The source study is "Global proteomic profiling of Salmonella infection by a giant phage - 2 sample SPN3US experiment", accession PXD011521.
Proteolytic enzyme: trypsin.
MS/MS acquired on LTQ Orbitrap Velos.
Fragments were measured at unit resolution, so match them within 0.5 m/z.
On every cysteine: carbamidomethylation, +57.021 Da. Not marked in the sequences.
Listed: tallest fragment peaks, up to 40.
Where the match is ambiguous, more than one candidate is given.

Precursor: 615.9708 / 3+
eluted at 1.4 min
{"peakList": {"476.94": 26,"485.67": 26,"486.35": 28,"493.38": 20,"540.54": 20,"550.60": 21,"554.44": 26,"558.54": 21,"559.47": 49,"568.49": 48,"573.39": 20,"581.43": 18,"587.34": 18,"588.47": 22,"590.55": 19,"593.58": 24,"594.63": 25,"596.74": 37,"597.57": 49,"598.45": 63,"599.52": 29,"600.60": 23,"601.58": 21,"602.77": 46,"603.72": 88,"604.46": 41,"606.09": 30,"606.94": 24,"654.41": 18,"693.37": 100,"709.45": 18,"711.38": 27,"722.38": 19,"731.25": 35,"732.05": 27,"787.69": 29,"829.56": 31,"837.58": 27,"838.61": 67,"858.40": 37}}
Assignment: GITITSAATTAFW(ox)SGM(ox)AK, 35%
Measured neutral mass: 1844.891 Da
Peak identities: 838.61 (y16++), 559.47 (b12-H2O++), 568.49 (b12++), 858.40 (y7+), 731.25 (y14++), 486.35 (b5+), 711.38 (y6+), 573.39 (b6+)